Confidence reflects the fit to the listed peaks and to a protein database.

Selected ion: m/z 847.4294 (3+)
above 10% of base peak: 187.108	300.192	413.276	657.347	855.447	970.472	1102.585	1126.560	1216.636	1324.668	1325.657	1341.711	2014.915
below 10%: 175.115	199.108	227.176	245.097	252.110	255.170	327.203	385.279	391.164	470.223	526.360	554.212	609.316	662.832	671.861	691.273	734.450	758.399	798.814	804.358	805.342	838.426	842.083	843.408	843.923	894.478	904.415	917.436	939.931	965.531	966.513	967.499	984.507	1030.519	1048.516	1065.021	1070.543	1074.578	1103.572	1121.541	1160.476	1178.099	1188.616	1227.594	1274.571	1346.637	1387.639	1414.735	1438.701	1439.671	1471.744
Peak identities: 657.347 -> y5, 758.399 -> y6, 855.447 -> y7, 970.472 -> y8, 1126.560 -> y10, 1227.594 -> y11, 1324.668 -> y12, 662.832 -> y12^2+, 1438.701 -> y13, 2014.915 -> y18, 187.108 -> b2, 300.192 -> b3, 413.276 -> b4, 526.360 -> b5, 734.450 -> b7, 894.478 -> b8, 965.531 -> b9, 1102.585 -> b10, 1216.636 -> b11, 1414.735 -> b13, 1471.744 -> b14, 838.426 -> y7-NH3, 385.279 -> a4, 199.108 -> int PT, 227.176 -> int IL, 252.110 -> int HN, 470.223 -> int PTGVD
Top hit: SVILLHAC[Carbamidomethyl]AHNPTGVDPTPAQWR
Confidence: 99%
Also possible: n/a
Modifications: carbamidomethylation on C8
Chemical formula: C112H174N34O32S
Calculated mass: 2539.2754 Da
Share of listed intensity explained: 67%
Backbone bonds with an ion: 16 of 22
Organism: Sordaria macrospora
Neutral mass: 2539.266 Da
Order not fixed by the main ion series: S1-V2, H6-A7, P19-R23

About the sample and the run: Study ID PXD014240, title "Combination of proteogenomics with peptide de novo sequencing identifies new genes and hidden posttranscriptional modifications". The sample comes from Sordaria macrospora. Digestion protease: trypsin.